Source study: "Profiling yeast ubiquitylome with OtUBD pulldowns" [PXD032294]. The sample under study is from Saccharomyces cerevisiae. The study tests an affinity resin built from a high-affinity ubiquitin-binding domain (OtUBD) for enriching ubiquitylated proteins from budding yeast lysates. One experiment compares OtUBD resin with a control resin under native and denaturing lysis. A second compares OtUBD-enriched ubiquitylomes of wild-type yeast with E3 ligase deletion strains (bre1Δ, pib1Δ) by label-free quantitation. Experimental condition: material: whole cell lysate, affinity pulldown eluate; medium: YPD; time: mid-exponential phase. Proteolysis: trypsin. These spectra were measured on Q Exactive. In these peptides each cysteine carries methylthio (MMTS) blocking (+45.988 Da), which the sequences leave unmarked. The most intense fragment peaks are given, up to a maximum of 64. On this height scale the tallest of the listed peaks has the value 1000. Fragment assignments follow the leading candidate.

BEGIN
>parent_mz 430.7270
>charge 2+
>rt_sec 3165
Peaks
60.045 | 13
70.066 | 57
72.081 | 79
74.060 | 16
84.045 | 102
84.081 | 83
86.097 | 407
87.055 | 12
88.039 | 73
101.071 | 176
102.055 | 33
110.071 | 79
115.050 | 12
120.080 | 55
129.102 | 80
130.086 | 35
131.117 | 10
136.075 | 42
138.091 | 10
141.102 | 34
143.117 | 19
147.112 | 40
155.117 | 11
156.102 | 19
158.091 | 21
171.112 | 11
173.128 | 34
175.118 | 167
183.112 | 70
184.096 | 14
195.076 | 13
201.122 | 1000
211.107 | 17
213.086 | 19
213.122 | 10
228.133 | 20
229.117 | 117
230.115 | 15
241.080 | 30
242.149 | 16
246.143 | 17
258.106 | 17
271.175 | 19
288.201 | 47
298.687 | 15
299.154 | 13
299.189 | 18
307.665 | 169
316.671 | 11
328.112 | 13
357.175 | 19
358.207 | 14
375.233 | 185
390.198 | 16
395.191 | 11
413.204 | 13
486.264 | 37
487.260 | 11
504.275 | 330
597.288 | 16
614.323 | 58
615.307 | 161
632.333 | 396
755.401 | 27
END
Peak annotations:
* 60.045 = imm(S)
* 84.045 = imm(E-18)
* 86.097 = imm(L/I)
* 88.039 = a1
* 101.071 = imm(Q)
* 102.055 = imm(E)
* 158.091 = y1-17
* 175.118 = y1
* 201.122 = a2
* 211.107 = b2-18
* 229.117 = b2
* 242.149 = internal-LQ
* 258.106 = internal-QE
* 271.175 = y2-17
* 288.201 = y2
* 307.665 = y5-18^2+
* 316.671 = y5^2+
* 357.175 = b3
* 358.207 = y3-17
* 375.233 = y3
* 486.264 = y4-18
* 504.275 = y4
* 614.323 = y5-18
* 615.307 = y5-17
* 632.333 = y5
Proposed peptides:
#1 DLQESLR (99%)
Mods: none | Theoretical neutral mass: 859.4399 Da | Precursor error: -0.6 ppm | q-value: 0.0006 | Protein: Uridine permease (FUI1, P38196) | Species: Saccharomyces cerevisiae | Stretches of unproven order: D1-L2